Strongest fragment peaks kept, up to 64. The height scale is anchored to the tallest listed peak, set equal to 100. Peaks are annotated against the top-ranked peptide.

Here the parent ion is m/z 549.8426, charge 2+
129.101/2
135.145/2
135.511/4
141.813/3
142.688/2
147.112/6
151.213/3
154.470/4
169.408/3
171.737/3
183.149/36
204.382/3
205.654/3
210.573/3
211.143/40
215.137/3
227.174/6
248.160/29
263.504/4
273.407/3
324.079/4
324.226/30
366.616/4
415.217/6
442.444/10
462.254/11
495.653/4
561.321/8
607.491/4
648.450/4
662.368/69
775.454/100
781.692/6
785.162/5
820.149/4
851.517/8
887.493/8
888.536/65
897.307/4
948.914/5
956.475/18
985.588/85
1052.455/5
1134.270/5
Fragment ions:
ion	m/z
y1-18	129.101
y1	147.112
a2	183.149
b2	211.143
IT internal	215.137
LI internal	227.174
y2	248.160
b3	324.226
TVVD internal	415.217
y4	462.254
y5	561.321
y6	662.368
y7	775.454
b8	851.517
y8	888.536
y9	985.588
First choice: LPLITVVDTK
Conf.: 0.99
Mods: none
Error: +0.9 ppm
Matched intensity: 80%
Cleavages seen: 8 of 9
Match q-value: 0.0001
Stretches of unproven order: V7-D8

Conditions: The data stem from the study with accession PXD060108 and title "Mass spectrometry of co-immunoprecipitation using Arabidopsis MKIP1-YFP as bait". Biological source: Arabidopsis thaliana. Enzymatic digestion was performed using trypsin. The instrument was Q Exactive. These are deconvoluted peaks, so an ion of higher charge, the precursor included, can appear at its 1+ m/z.